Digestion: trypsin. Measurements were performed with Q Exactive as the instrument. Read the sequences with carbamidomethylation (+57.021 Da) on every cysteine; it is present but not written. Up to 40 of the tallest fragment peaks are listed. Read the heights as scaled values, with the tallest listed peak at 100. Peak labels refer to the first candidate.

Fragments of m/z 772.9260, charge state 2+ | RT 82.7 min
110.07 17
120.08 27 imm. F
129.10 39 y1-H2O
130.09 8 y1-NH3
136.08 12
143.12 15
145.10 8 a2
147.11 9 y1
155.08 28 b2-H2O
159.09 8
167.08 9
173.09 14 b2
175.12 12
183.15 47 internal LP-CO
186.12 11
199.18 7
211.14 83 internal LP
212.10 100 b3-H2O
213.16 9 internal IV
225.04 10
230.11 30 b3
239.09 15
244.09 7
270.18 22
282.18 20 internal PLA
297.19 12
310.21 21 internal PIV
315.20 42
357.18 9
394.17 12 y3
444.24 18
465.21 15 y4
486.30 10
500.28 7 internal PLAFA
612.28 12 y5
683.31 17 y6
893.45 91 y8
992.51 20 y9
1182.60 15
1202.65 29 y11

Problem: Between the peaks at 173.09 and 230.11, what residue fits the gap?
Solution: The gap equals 57.02 and corresponds to glycine (G), which has a residue mass of 57.02.

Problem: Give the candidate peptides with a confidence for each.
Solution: ATGLPIVPLAFACSK
Match confidence: 0.99
Other contenders: nothing close